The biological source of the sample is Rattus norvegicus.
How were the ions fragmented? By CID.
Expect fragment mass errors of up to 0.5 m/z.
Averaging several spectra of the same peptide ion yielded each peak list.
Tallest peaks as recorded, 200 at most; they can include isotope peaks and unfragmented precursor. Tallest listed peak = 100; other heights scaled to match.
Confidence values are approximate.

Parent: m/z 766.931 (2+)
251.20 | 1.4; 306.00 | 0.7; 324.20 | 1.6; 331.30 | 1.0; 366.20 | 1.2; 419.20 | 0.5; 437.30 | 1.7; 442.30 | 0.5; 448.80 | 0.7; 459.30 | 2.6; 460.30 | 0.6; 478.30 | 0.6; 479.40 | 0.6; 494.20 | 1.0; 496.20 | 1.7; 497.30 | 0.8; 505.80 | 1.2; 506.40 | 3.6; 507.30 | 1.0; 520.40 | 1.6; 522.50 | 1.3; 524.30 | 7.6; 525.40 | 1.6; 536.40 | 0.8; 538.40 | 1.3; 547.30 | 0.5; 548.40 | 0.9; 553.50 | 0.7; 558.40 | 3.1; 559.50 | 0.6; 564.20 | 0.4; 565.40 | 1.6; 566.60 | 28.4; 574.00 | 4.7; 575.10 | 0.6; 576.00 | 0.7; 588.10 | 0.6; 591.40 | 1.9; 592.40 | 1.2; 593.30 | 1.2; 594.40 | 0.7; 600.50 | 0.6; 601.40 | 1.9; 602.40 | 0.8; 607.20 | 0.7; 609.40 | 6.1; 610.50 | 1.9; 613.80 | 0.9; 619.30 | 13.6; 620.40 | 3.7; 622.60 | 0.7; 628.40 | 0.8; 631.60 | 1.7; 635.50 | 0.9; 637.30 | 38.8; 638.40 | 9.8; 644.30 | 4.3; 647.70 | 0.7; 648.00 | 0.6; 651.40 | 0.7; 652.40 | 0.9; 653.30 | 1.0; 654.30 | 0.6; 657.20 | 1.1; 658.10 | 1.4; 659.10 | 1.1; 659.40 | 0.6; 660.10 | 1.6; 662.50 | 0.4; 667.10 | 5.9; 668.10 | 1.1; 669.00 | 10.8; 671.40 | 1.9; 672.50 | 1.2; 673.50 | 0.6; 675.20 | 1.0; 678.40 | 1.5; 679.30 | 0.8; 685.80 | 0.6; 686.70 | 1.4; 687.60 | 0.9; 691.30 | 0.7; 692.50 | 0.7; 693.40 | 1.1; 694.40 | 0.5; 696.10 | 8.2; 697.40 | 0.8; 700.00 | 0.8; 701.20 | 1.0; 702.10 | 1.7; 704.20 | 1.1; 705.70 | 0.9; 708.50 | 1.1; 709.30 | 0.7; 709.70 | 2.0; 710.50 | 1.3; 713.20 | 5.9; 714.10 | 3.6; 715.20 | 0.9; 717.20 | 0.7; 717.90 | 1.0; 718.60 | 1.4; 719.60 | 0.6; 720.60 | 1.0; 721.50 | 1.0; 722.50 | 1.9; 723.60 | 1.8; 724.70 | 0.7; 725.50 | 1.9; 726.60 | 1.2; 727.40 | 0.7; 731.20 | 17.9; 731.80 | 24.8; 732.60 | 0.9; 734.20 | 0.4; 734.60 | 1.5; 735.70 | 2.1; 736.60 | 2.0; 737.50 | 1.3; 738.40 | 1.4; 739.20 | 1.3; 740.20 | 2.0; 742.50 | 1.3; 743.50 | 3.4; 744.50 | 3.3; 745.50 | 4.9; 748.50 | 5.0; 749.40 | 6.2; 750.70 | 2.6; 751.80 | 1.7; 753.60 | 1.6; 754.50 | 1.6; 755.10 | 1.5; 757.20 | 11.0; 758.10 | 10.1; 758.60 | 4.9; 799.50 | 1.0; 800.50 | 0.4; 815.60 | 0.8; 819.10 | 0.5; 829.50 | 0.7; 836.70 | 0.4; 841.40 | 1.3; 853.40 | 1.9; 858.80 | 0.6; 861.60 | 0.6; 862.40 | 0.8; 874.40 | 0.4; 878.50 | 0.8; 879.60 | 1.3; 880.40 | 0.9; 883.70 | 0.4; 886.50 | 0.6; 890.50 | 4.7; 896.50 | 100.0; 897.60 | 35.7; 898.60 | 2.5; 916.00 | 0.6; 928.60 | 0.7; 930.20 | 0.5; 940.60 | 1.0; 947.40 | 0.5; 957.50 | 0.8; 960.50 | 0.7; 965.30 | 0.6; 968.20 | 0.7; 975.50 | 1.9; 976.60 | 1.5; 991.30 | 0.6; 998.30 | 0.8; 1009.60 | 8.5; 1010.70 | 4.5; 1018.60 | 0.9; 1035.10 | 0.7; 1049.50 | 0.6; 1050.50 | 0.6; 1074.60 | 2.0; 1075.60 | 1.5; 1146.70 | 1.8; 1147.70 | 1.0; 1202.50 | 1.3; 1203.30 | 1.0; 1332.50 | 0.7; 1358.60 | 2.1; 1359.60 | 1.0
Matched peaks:
y8+: 896.50
b6+: 637.30
y8+ 13C: 897.60
b6-H2O+: 619.30
b6+ 13C: 638.40
y9+: 1009.60
b5+: 524.30
a6+: 609.40
y12++: 667.10
y10++: 574.00
y9+ 13C: 1010.70
b6-H2O+ 13C: 620.40
b5-H2O+: 506.40
y5+: 558.40
y4+: 459.30
b13+: 1358.60
b10+: 1074.60
b5+ 13C: 525.40
b10+ 13C: 1075.60
b5-H2O+ 13C: 507.30
b13+ 13C: 1359.60
y4+ 13C: 460.30
y5+ 13C: 559.50
Likeliest peptide: TVADHIPQLVQGVR
P(correct): 99%
PTMs: none; Chemical formula: C67H113N21O20; Cleavages seen: 7 of 13